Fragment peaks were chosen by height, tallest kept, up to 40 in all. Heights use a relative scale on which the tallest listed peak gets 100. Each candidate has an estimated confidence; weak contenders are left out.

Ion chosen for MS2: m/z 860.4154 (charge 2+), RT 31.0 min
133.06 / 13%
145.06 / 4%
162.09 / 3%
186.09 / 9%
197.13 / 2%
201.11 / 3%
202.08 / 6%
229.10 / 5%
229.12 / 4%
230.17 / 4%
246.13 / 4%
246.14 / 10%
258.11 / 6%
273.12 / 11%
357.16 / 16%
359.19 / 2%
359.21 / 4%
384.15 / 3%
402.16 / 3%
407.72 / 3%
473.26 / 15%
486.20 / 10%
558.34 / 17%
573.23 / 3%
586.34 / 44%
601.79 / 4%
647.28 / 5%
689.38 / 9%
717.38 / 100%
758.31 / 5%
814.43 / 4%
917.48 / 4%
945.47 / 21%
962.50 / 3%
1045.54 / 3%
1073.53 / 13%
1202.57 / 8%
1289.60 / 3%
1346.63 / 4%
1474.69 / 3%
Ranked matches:
1. [TMT6plex]-ENIMPMQESGQLN 99%
PTMs: a TMT 6/10/11-plex tag on the N-terminus
Molecular formula: C68[13C]4H119N18[15N]O25S2
Theoretical neutral mass: 1718.8170 Da
Bonds covered: 12 of 12
Source protein: MBL fold metallo-hydrolase (EU348_02130, A0A411DI21)
Fragment ions: 133.06 = y1 | 145.06 = internal-SG | 186.09 = internal-GQ | 201.11 = internal-MP-CO | 229.10 = internal-MP | 229.12 = y2-NH3 | 230.17 = intact tag | 246.14 = y2 | 258.11 = internal-QE | 273.12 = internal-SGQ | 357.16 = internal-PMQ | 359.21 = b1 | 402.16 = internal-QESG | 473.26 = b2 | 486.20 = internal-PMQE | 558.34 = a3 | 573.23 = internal-PMQES | 586.34 = b3 | 689.38 = a4 | 717.38 = b4 | 814.43 = b5 | 917.48 = a6 | 945.47 = b6 | 1045.54 = a7 | 1073.53 = b7 | 1202.57 = b8 | 1289.60 = b9 | 1346.63 = b10 | 1474.69 = b11

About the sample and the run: Material from Chryseobacterium sp. P567 was analysed. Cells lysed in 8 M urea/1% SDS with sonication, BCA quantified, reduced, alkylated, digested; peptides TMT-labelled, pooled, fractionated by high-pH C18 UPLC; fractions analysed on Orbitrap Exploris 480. Sample conditions: strain: WX1; material: cells; time: 24 h; medium: doxycycline degradation medium. The digesting enzyme was trypsin. The spectra come from Orbitrap Exploris 480, and fragmentation was by HCD.